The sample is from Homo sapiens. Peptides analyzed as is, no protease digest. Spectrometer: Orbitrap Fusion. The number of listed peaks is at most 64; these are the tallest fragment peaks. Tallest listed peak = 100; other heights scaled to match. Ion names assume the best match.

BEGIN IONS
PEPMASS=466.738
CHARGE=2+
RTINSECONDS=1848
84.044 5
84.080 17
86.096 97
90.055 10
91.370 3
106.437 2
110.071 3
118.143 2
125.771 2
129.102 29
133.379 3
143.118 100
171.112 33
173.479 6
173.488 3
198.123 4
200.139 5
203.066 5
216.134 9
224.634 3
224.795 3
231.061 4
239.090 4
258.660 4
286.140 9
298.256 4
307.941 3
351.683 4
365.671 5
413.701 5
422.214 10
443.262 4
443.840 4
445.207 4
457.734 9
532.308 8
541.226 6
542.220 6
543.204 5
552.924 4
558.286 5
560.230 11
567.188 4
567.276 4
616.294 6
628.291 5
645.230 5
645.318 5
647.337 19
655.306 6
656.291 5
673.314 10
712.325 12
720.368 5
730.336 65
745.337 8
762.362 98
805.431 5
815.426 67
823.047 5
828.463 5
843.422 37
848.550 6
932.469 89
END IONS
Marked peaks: 84.080 imm(K-NH3); 86.096 imm(L/I); 90.055 y1; 143.118 a2; 171.112 b2; 198.123 int. SK-H2O; 203.066 int. DS; 216.134 int. SK; 231.061 int. DD; 286.140 b3; 365.671 b7++; 413.701 b8-NH3++; 422.214 b8++; 443.262 int. SKNI; 445.207 int. DSKN; 457.734 precursor-H2O++; 532.308 y5; 616.294 b6; 647.337 y6; 712.325 b7-H2O; 730.336 b7; 745.337 y7-NH3; 762.362 y7; 815.426 a8; 843.422 b8; 932.469 precursor
Shortlist:
1) GLDDSKNIA | high
Modifications: none | Share of listed intensity explained: 79% | Bonds covered: 6 of 8 | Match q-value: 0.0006 | Protein: 3'-5' exoribonuclease 1 (ERI1, Q8IV48) | Position in protein: 295-303 | Protein's organism: Homo sapiens | Neutral mass: 931.461 Da | Stretches of unproven order: G1-L2, S5-K6